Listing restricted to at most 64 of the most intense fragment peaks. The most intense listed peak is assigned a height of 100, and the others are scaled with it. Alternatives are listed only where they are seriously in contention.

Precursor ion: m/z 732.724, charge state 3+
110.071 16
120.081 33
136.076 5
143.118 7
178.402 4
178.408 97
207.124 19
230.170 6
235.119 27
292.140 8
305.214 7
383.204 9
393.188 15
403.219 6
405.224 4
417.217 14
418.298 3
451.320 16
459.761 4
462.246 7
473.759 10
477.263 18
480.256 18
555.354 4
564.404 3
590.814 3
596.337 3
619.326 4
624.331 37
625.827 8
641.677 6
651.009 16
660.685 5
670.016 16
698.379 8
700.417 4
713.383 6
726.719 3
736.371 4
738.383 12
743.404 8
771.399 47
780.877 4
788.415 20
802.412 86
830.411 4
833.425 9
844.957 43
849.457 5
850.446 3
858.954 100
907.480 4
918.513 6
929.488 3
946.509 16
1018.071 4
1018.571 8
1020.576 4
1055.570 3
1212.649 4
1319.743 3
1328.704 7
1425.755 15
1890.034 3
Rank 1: [+304.2071]-GDFFPPERPQQLPHGLG
Assignment confidence: near certain
Other candidates: none in contention
Elemental formula: C95[13C]7H151N25[15N]2O27; Theoretical neutral mass: 2195.1448 Da; Backbone bonds with an ion: 10 of 16; Neutral mass: 2195.150 Da; Residues the ladder does not order: G1-D2, P6-R8, H14-G17
Assignments: imm(H) = 110.071, imm(F) = 120.081, internal PH-CO = 207.124, internal PH = 235.119, internal PHG = 292.140, intact tag = 305.214, y4+ = 383.204, internal LPHG = 405.224, y9++ = 473.759, b2+ = 477.263, y5+ = 480.256, a3+ = 596.337, b3+ = 624.331, b8++ = 625.827, y13++ = 713.383, precursor-H2O+++ = 726.719, internal PERPQQ = 736.371, b10++ = 738.383, a4+ = 743.404, b4+ = 771.399, b11++ = 802.412, y8+ = 849.457, b5-H2O+ = 850.446, b12++ = 858.954, b13++ = 907.480, y9-NH3+ = 929.488, y9+ = 946.509, y12+ = 1328.704, y13+ = 1425.755

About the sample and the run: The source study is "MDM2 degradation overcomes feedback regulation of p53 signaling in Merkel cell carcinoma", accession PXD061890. Organism: Homo sapiens. The digestion used trypsin. Peptides were fragmented with HCD and the spectra were recorded on Orbitrap Fusion Lumos.